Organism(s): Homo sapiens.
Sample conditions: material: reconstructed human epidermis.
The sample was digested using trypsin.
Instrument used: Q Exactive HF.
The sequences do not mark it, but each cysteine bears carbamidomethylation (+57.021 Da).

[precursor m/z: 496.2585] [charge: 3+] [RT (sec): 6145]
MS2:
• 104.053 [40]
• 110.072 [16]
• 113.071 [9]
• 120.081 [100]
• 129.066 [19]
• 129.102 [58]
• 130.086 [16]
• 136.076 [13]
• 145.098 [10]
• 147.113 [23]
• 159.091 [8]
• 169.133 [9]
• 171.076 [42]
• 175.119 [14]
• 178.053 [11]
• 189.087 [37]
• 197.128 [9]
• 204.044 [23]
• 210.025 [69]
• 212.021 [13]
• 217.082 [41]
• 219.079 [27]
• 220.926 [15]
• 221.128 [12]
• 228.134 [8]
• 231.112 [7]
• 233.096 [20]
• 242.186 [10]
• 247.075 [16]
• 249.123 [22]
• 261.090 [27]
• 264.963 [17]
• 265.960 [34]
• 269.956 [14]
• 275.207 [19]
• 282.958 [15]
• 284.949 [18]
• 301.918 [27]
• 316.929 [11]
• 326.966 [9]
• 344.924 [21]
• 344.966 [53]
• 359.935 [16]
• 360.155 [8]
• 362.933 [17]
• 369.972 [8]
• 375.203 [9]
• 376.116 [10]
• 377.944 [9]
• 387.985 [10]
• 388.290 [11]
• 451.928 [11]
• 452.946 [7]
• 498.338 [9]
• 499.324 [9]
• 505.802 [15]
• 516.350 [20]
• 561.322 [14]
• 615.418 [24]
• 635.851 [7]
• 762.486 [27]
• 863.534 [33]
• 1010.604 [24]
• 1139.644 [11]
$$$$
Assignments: y1 +K at 147.113 | y2 +K at 275.207 | y3 +L at 388.290 | y4 +Q at 516.350 | y5 +V at 615.418 | y6 +F at 762.486 | y7 +T at 863.534 | y8 +F at 1010.604 | y8(2+) at 505.802 | y9 +E at 1139.644 | y10(2+) +M at 635.851 | b2 +TD at 217.082 | y1-18 at 129.102 | y1-17 at 130.086 | y4-18 at 498.338 | y4-17 at 499.324 | y9-18(2+) at 561.322 | a2 at 189.087 | internal FVQ at 375.203 | internal DME at 376.116 | immonium M at 104.053 | immonium F at 120.081
Ranked matches:
#1 TDMEFTFVQLKK (firm)
PTMs: none | Formula: C68H107N15O20S | Theoretical neutral mass: 1485.7538 Da | Intensity explained: 43% | Bond coverage: 10 of 11 | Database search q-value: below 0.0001